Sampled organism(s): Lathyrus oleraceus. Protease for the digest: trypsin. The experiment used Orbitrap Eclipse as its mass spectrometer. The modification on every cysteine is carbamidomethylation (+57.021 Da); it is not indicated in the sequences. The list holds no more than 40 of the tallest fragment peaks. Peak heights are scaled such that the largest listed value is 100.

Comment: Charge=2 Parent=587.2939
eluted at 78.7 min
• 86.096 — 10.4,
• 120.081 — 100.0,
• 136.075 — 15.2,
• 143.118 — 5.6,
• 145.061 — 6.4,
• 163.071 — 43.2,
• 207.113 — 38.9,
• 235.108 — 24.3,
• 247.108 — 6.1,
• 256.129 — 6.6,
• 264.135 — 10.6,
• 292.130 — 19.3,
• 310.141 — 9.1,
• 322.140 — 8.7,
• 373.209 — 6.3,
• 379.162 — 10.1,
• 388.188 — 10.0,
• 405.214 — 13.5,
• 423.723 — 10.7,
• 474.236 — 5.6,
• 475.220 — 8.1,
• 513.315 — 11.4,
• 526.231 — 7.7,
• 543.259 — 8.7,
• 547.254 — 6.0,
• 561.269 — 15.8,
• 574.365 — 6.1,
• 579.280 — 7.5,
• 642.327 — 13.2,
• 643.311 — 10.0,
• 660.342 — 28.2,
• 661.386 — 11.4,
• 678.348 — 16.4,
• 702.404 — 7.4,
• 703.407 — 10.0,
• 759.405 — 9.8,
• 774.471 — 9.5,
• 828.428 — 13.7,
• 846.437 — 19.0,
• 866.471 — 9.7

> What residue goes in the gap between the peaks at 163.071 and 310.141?
The observed gap, 147.070, agrees with the residue mass of phenylalanine (F), 147.068.

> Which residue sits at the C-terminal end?
Glycine, symbol G.

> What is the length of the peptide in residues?
11 residues.

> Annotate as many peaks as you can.
- y2, 163.071
- y3, 310.141
- b2, 292.130
- b3, 405.214
- b5, 579.280
- b6, 678.348
- y2-H2O, 145.061
- y4-H2O, 379.162
- b3-NH3, 388.188
- b4-H2O, 474.236
- b4-NH3, 475.220
- b5-H2O, 561.269
- b6-H2O, 660.342
- b7-H2O, 759.405
- b8-H2O, 846.437
- a2, 264.135
- SF-CO internal, 207.113
- SF internal, 235.108
- SFS internal, 322.140
- SSVV internal, 373.209
- imm L/I, 86.096
- imm F, 120.081
- imm Y, 136.075

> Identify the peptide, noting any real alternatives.
QYISSVVSFSG (prob. 99%)

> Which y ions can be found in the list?
y2 and y3.

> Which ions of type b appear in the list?
b2, b3, b5 and b6.

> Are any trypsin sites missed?
There are none.